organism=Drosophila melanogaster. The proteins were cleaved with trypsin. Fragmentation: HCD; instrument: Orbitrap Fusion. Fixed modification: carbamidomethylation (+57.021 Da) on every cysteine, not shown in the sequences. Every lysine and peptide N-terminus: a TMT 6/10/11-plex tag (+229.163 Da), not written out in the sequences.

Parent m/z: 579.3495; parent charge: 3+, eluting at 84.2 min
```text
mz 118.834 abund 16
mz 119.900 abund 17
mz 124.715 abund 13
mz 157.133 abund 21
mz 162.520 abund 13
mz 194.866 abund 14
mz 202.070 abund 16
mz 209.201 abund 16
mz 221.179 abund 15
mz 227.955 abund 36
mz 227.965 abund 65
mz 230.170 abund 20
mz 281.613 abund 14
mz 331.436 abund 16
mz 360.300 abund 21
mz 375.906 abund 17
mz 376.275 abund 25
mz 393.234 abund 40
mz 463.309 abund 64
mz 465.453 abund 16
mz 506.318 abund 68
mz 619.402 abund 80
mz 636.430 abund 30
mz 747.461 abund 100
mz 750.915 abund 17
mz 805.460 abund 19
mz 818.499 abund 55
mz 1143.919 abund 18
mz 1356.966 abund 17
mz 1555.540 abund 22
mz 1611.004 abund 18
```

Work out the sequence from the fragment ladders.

The precursor is at m/z 579.3495, its charge is 3+, and its neutral mass is 1735.027 Da.

y fragments, read from the C-terminus, starting with one water and one proton (19.018):
y1 376.275: +357.257 = K(+229.16)
y2 463.309: +87.034 = S
y(n) 805.460: +342.151 = unidentified residues
From: last y ion; to: whole peptide (MH+); difference: 930.57 = unidentified residues

b series | from N-terminus | start H+ (1.007):
b1 393.234: +392.227 = Y with the terminal +229.16
b2 506.318: +113.084 = L/I
b3 619.402: +113.084 = L/I
b4 747.461: +128.059 = Q
b5 818.499: +71.038 = A

Across the two ladders, b 818.499 to the complement of y 805.460: 113.08 = L/I

These singly charged ions give only part of the sequence: YLLQAL{342.151}SK. Mass does not tell L from I, so L stands for either.

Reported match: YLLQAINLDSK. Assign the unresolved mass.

The gap of 342.151 is NLD, calculated 342.154.
Calculated mass 1735.029 Da; observed 1735.027 Da.

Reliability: 0.99
Assigned peaks:
b4: 747.461
b3: 619.402
b2: 506.318
y2: 463.309
b5: 818.499
b1: 393.234
y1: 376.275
whole tag: 230.170
y5: 805.460